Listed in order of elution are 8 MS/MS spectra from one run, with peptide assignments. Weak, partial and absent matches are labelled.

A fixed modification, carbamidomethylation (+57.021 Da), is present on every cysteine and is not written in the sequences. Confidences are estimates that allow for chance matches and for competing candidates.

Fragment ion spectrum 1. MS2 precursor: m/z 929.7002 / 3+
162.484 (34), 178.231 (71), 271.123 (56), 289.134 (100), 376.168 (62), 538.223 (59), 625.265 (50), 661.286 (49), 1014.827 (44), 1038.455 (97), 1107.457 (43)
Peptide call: CKSPTSDHVN[Deamidated]GHCT[Phospho]SPTSQSCSSGK [strong]
Calculated monoisotopic mass: 2786.0732 Da
Mass error: +2.0 ppm
Neutral mass: 2786.079 Da
Peak identities: y5 at 538.223 | y6 at 625.265 | y10 at 1038.455 | b2 at 289.134 | b3 at 376.168 | b6 at 661.286 | y11-H2O at 1107.457 | b2-H2O at 271.123

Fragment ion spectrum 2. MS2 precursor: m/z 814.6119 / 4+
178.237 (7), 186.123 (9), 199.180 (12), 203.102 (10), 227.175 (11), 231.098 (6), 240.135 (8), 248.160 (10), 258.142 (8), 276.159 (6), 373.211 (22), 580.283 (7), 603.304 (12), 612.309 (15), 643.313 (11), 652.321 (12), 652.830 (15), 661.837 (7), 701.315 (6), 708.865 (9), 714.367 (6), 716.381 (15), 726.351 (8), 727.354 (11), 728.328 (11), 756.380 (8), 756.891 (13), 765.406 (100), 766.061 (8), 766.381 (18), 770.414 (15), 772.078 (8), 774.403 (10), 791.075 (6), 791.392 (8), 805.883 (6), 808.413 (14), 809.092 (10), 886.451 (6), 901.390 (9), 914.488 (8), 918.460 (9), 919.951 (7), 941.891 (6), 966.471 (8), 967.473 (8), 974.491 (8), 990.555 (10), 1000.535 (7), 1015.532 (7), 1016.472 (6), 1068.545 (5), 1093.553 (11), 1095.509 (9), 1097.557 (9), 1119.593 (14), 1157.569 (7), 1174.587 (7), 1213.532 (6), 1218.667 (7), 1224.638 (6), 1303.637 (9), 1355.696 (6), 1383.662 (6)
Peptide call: TEEERT[Phospho]PNHDGGKHTEPNETTPLTEPEK isolated at M+2 [weak]; alternatively TEEERTPNHDGGKHT[Phospho]EPNETTPLTEPEK isolated at M+2 [very weak]; alternatively T[Phospho]EEERTPNHDGGKHTEPNETTPLTEPEK isolated at M+2 [very weak]
Neutral mass: 3254.418 Da (M+2 peak)
Peak identities, taking the likeliest candidate: y2 at 276.159 | y3 at 373.211 | y5 at 603.304 | y6 at 716.381 | y8 at 914.488 | y9 at 1015.532 | y12 at 1355.696 | b2 at 231.098 | y2-H2O at 258.142 | y18-NH3++ at 974.491 | b6-H3PO4 at 728.328 | a2 at 203.102

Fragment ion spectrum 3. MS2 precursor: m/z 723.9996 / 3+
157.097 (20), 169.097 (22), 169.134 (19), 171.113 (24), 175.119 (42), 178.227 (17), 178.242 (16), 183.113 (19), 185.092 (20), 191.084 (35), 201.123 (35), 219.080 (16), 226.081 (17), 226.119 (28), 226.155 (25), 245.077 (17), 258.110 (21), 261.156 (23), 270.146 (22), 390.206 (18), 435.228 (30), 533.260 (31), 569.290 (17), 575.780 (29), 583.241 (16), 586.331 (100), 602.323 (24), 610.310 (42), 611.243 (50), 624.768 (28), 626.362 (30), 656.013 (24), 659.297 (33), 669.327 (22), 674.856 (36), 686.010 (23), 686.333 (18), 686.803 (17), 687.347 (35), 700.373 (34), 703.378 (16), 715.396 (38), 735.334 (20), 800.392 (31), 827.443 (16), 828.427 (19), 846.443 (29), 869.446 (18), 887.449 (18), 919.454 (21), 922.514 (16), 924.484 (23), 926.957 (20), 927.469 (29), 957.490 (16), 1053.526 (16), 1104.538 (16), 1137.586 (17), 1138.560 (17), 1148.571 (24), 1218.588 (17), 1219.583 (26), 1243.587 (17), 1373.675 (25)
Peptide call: SMES[Phospho]LRQDSLNQNPVSQR isolated at M+1 [weak]; alternatively SMESLRQDS[Phospho]LNQNPVSQR isolated at M+1 [very weak]
Neutral mass: 2168.977 Da (M+1 peak)
Peak identities, taking the likeliest candidate: y1 at 175.119 | y3 at 390.206 | y5 at 586.331 | y6 at 700.373 | y7 at 828.427 | b2 at 219.080 | y16-H3PO4++ at 926.957 | b6-H3PO4 at 686.333 | a2 at 191.084

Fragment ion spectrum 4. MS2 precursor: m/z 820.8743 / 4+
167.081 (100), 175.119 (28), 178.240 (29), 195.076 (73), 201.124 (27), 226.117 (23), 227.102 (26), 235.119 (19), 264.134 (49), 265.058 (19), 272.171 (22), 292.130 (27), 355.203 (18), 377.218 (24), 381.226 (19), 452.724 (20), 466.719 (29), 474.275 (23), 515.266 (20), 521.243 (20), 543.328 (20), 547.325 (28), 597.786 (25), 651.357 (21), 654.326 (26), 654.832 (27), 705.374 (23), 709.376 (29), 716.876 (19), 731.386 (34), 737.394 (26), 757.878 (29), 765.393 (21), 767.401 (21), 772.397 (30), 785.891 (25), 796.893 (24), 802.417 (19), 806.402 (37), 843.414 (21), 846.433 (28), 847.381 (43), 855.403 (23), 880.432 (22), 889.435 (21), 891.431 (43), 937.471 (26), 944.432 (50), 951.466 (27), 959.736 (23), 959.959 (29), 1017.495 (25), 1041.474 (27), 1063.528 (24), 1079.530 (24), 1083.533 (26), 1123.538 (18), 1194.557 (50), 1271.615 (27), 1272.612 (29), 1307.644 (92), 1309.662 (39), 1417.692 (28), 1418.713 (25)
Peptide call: VKEVHDELEDLPS[Phospho]PPPPLS[Phospho]PPPTTS[Phospho]PHK [moderate]; alternatively VKEVHDELEDLPS[Phospho]PPPPLS[Phospho]PPPTT[Phospho]SPHK [very weak]; alternatively VKEVHDELEDLPS[Phospho]PPPPLS[Phospho]PPPT[Phospho]TSPHK [very weak]
Neutral mass: 3279.468 Da
Peak identities, taking the likeliest candidate: y3 at 381.226 | y7 at 847.381 | y8 at 944.432 | y9 at 1041.474 | y9++ at 521.243 | y15++ at 855.403 | b9 at 1079.530 | b10 at 1194.557 | b10++ at 597.786 | b11 at 1307.644 | b11++ at 654.326 | y8-H3PO4 at 846.433 | y13-H3PO4 at 1417.692 | y14-H3PO4++ at 757.878 | y15-H3PO4++ at 806.402 | b14-H3PO4++ at 785.891 | b11++ isotope at 654.832

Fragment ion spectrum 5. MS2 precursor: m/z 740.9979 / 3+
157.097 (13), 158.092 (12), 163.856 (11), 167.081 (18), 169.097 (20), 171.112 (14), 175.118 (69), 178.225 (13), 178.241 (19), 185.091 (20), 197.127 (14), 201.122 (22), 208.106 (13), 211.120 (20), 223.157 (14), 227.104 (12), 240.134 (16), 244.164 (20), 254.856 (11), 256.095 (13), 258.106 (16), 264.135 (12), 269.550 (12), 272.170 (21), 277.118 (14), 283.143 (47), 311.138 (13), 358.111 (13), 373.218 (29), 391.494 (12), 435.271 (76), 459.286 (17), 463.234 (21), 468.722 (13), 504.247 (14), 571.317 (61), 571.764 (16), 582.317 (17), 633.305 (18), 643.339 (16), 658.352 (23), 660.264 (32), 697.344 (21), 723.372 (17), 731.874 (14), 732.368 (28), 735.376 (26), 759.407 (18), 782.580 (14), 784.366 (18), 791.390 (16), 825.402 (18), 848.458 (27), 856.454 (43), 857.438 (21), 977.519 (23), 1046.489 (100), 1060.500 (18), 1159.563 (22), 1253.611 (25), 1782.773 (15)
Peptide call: YFPSSCLDLNS[Phospho]PTSPTPTR isolated at M+1 [strong]
Calculated monoisotopic mass: 2218.9606 Da
Neutral mass: 2219.972 Da (M+1 peak)
Peak identities: y1 at 175.118 | y3 at 373.218 | y5 at 571.317 | y6 at 658.352 | y8 at 856.454 | b2 at 311.138 | y1-NH3 at 158.092 | y9-H3PO4++ at 463.234 | a2 at 283.143 | int(PSSCLD) at 660.264

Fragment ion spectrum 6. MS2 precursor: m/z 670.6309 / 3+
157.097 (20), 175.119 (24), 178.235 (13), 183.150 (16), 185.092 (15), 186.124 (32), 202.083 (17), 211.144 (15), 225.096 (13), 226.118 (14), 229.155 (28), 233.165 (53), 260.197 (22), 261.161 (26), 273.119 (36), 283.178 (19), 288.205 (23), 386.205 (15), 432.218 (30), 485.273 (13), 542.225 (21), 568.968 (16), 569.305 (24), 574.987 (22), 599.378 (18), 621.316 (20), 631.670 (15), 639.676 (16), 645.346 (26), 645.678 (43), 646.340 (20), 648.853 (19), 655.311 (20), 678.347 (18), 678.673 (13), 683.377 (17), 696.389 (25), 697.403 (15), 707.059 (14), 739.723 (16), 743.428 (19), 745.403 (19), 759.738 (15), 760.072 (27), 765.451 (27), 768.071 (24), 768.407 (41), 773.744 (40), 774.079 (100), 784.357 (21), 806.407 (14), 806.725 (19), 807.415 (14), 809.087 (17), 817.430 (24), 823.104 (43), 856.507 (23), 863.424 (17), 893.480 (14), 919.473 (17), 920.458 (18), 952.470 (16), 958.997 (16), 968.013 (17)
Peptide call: SPPEMLESDCPS[Phospho]PLELK isolated at M+1 [moderate]
Neutral mass: 2008.871 Da (M+1 peak)
Peak identities: y2 at 260.197 | y5 at 599.378 | y7 at 863.424 | y7++ at 432.218 | b2 at 185.092 | b5 at 542.225 | b6 at 655.311 | b7 at 784.357 | y7-H3PO4 at 765.451 | a2 at 157.097

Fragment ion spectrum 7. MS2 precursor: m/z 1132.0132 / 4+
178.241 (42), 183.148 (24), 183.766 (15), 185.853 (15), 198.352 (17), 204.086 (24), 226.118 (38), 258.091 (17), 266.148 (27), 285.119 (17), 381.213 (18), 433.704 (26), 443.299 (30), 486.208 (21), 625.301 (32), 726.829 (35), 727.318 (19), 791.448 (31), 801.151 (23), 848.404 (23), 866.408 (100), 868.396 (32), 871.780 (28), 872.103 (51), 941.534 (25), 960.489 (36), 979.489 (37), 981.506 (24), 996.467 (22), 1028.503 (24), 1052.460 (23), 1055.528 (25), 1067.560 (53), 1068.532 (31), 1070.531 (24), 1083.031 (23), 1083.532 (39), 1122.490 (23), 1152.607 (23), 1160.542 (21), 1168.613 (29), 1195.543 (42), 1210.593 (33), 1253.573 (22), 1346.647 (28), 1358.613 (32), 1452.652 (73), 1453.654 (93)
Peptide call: DDS[Phospho]PKEYTDLEVSNKSEIANVQSGANSLPCSELPCDLSFK isolated at M+1 [very weak]; alternatively DDSPKEYT[Phospho]DLEVSNKSEIANVQSGANSLPCSELPCDLSFK isolated at M+1 [very weak]; alternatively DDSPKEY[Phospho]TDLEVSNKSEIANVQSGANSLPCSELPCDLSFK isolated at M+1 [very weak]
Neutral mass: 4524.024 Da (M+1 peak)
Peak identities, taking the likeliest candidate: y3 at 381.213 | y7 at 866.408 | y7++ at 433.704 | y8 at 979.489 | y12 at 1452.652 | y12++ at 726.829 | y7-H2O at 848.404 | y12 isotope at 1453.654

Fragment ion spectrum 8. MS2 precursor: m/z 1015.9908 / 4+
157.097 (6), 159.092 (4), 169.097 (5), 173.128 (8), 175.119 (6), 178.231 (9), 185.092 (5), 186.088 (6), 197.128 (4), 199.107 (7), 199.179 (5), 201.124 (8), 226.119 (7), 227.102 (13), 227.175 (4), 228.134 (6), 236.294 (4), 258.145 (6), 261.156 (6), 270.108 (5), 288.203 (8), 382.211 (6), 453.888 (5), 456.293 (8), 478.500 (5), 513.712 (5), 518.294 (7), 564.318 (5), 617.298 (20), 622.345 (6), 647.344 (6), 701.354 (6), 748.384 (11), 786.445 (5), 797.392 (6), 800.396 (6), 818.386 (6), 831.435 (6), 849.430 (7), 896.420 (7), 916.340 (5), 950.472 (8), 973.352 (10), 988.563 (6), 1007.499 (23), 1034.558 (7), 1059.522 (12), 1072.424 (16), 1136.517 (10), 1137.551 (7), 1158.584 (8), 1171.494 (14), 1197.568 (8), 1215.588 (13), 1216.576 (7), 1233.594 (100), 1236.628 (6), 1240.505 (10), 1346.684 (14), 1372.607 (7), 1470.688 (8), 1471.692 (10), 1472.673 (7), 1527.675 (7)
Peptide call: MHS[Phospho]AVDCN[Deamidated]GVVSLVGGPSALTSPVGQLLPEGTTTETEIR [moderate]; alternatively MHSAVDCNGVVSLVGGPSALTS[Phospho]PVGQLLPEGTTTETEIR isolated at M+1 [very weak]; alternatively MHSAVDCNGVVS[Phospho]LVGGPSALTSPVGQLLPEGTTTETEIR isolated at M+1 [very weak]
Neutral mass: 4059.934 Da
Peak identities, taking the likeliest candidate: y1 at 175.119 | y2 at 288.203 | y4 at 518.294 | y6 at 748.384 | y7 at 849.430 | y8 at 950.472 | y9 at 1007.499 | y11 at 1233.594 | y11++ at 617.298 | y12 at 1346.684 | y11-H2O at 1215.588 | y11-NH3 at 1216.576 | b12-H3PO4 at 1240.505 | int(GV) at 157.097 | int(SL-CO) at 173.128 | int(PS) at 185.092 | int(GQ) at 186.088 | int(PV) at 197.128 | int(PE-CO) at 199.107 | int(LL-CO) at 199.179 | int(SL) at 201.124 | int(PE) at 227.102 | int(LL) at 227.175 | int(PVGQ) at 382.211

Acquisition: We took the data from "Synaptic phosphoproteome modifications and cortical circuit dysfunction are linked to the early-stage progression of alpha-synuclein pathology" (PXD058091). In terms of species, the sample is from Mus musculus. Sample details: strain: C57; material: sensorimotor cortex homogenate; treatment: alpha-synuclein preformed fibrils; time: 3 months post-injection; extract: phosphopeptide enrichment (PolyMAC). Protease used: trypsin. Instrument: Orbitrap Fusion Lumos (fragmentation by HCD).